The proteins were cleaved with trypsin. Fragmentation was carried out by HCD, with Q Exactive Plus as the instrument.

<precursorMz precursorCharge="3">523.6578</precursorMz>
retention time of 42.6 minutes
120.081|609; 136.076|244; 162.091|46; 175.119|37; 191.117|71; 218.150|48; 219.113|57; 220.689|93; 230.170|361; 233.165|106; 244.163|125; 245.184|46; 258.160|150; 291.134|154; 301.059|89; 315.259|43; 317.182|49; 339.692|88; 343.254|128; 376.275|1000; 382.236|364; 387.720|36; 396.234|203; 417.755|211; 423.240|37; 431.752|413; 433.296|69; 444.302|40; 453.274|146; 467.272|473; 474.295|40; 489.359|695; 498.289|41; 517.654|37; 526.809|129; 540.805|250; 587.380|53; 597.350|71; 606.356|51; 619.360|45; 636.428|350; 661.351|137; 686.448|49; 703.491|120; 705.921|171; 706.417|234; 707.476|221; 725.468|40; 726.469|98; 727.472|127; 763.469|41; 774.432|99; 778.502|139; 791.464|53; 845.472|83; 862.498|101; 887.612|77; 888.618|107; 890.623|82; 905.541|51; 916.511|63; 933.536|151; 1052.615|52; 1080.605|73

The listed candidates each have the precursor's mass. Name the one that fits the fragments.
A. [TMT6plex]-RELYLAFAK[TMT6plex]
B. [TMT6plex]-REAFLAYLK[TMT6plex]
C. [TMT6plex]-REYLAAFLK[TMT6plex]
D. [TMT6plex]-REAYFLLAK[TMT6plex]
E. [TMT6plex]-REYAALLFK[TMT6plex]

C, [TMT6plex]-REYLAAFLK[TMT6plex]. Series b and y, matched ions: 6 for A, 7 for B, 16 for C, 3 for D and 7 for E.

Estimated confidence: 0.99
Peak labels: 120.081 -> Imm-F; 136.076 -> Imm-Y; 191.117 -> int. AF-CO; 219.113 -> int. AF; 230.170 -> cleaved tag; 245.184 -> y2++; 258.160 -> b2++; 339.692 -> b3++; 376.275 -> y1; 387.720 -> b4-NH3++; 396.234 -> b4++; 423.240 -> b5-NH3++; 431.752 -> b5++; 467.272 -> b6++; 489.359 -> y2; 498.289 -> b2-NH3; 517.654 -> precursor-H2O+++; 540.805 -> b7++; 597.350 -> b8++; 636.428 -> y3; 661.351 -> b3-NH3; 763.469 -> a4; 774.432 -> b4-NH3; 778.502 -> y5; 791.464 -> b4; 845.472 -> b5-NH3; 862.498 -> b5; 905.541 -> a6; 916.511 -> b6-NH3; 933.536 -> b6; 1052.615 -> a7; 1080.605 -> b7